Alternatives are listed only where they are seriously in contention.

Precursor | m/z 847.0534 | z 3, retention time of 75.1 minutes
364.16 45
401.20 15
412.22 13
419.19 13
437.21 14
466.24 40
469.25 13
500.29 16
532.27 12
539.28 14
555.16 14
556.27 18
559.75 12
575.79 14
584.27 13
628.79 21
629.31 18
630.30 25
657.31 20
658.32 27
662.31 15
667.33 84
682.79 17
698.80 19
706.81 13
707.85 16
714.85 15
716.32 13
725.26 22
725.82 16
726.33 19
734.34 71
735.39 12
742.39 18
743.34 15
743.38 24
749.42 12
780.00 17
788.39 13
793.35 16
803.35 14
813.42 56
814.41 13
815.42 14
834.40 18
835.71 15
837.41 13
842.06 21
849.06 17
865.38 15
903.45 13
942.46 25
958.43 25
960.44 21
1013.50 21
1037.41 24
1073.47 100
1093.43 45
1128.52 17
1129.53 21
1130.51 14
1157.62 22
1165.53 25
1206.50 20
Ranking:
- QAFTDVATGSLGQGLGAAC[Trioxidation]GM[Oxidation]AYTGK (doubtful)
Assigned peaks: 539.28 y(5), 743.34 y(7) +GM[Oxidation], 1093.43 y(11), 1206.50 y(12) +L, 662.31 b(6), 834.40 b(8) +AT, 716.32 b(7)-NH3, 960.44 b(10)-H2O

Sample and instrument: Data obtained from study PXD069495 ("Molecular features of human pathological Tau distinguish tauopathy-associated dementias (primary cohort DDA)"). The sample was obtained from Homo sapiens. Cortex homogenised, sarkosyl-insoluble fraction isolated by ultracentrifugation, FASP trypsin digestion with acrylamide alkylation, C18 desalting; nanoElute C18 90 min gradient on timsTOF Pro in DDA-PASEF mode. Sample details: material: cerebral cortex; clinical group: Alzheimer disease; extract: sarkosyl-insoluble fraction. Protease: trypsin. MS used: timsTOF Pro.